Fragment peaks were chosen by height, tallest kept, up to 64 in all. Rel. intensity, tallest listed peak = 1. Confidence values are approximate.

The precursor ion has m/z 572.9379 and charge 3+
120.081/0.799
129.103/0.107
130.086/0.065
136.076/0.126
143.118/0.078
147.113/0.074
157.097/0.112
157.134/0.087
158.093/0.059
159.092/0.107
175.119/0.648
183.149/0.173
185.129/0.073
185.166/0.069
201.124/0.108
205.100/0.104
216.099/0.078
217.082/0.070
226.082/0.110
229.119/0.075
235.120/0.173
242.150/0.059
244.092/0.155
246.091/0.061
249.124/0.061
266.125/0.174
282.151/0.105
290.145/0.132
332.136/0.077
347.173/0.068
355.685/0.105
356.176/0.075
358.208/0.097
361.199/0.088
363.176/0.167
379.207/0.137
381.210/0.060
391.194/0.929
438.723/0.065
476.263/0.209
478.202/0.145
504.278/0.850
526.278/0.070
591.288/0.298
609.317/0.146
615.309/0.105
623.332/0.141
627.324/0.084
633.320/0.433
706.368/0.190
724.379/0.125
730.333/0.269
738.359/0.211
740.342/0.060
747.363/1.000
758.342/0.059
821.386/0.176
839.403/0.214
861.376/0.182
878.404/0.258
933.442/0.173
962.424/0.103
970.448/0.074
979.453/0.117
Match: DPHQLFTMNELTDR [confident, 99%]
Modifications: none; Error: -1.1 ppm; Intensity explained: 75%
Fragment matches:
120.081/0.799 immonium F
129.103/0.107 none
130.086/0.065 none
136.076/0.126 none
143.118/0.078 none
147.113/0.074 none
157.097/0.112 none
157.134/0.087 none
158.093/0.059 y1-NH3
159.092/0.107 none
175.119/0.648 y1
183.149/0.173 none
185.129/0.073 none
185.166/0.069 none
201.124/0.108 none
205.100/0.104 none
216.099/0.078 int NE-CO
217.082/0.070 int TD
226.082/0.110 int NE-H2O
229.119/0.075 none
235.120/0.173 int PH
242.150/0.059 int QL
244.092/0.155 int NE
246.091/0.061 int MN
249.124/0.061 int FT
266.125/0.174 int HQ
282.151/0.105 none
290.145/0.132 y2
332.136/0.077 b3-H2O
347.173/0.068 none
355.685/0.105 none
356.176/0.075 none
358.208/0.097 none
361.199/0.088 none
363.176/0.167 int PHQ
379.207/0.137 int HQL
381.210/0.060 none
391.194/0.929 y3
438.723/0.065 none
476.263/0.209 int PHQL
478.202/0.145 b4
504.278/0.850 y4
526.278/0.070 int HQLF
591.288/0.298 b5
609.317/0.146 none
615.309/0.105 y5-H2O
623.332/0.141 int PHQLF
627.324/0.084 none
633.320/0.433 y5
706.368/0.190 none
724.379/0.125 int PHQLFT
730.333/0.269 y6-NH3
738.359/0.211 b6
740.342/0.060 none
747.363/1.000 y6
758.342/0.059 none
821.386/0.176 none
839.403/0.214 b7
861.376/0.182 y7-NH3
878.404/0.258 y7
933.442/0.173 none
962.424/0.103 y8-NH3
970.448/0.074 b8
979.453/0.117 y8

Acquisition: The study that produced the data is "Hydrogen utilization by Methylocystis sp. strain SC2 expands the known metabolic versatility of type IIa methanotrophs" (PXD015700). The analysed material came from Methylocystis hydrogenophila. The sample: strain: SC2; material: cells. Digestion was done with trypsin. The spectra were recorded on Q Exactive.